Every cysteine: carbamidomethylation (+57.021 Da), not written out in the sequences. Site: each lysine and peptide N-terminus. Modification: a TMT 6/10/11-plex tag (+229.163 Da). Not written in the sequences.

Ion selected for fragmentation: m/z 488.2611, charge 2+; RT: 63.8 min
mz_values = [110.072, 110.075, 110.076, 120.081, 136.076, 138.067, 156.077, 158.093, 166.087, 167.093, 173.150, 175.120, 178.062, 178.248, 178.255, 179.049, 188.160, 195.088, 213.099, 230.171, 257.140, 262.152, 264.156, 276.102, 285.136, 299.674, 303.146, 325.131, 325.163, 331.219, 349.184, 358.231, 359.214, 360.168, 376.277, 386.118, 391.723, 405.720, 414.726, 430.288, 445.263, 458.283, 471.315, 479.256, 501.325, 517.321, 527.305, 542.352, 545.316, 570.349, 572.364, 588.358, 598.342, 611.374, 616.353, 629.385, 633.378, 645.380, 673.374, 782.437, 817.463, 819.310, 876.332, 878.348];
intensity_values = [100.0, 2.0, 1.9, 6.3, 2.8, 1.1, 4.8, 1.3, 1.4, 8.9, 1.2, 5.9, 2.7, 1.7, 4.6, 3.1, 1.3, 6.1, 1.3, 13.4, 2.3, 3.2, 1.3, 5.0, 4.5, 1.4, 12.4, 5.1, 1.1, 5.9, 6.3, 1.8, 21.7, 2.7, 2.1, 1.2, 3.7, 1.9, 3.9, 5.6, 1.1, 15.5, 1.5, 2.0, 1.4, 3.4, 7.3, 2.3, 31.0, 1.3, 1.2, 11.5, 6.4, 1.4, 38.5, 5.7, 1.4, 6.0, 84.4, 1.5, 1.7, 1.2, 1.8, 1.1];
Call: EVSAGHF
Assignment confidence: very high
Modifications: only the fixed ones
Mass error: +5.3 ppm
Intensity explained: 80%
Source protein: Oligopeptide/dipeptide ABC transporter, ATPase subunit (Dhaf_3017, B8FZX9)
Location: 310-316
Taxon: Desulfitobacterium hafniense
Specificity: one end was not made by the enzyme
Assigned peaks: y1+ = 166.087, y2+ = 303.146, y3+ = 360.168, b1+ = 359.214, b2+ = 458.283, b3+ = 545.316, b4+ = 616.353, b5+ = 673.374, b6++ = 405.720, y2-H2O+ = 285.136, b3-H2O+ = 527.305, b4-H2O+ = 598.342, a1+ = 331.219, a2+ = 430.288, a3+ = 517.321, a4+ = 588.358, a5+ = 645.380, precursor-H2O++ = 479.256, internal-GH-CO = 167.093, internal-GH = 195.088, imm H = 110.072, imm F = 120.081, whole tag = 230.171

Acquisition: Sample: Desulfitobacterium hafniense DCB-2. Sample details: strain: DCB-2; material: cells; extract: OFF-Gel peptide fraction; fraction: 04. Digest: trypsin. Acquisition details: instrument Orbitrap Fusion Lumos, fragmentation HCD.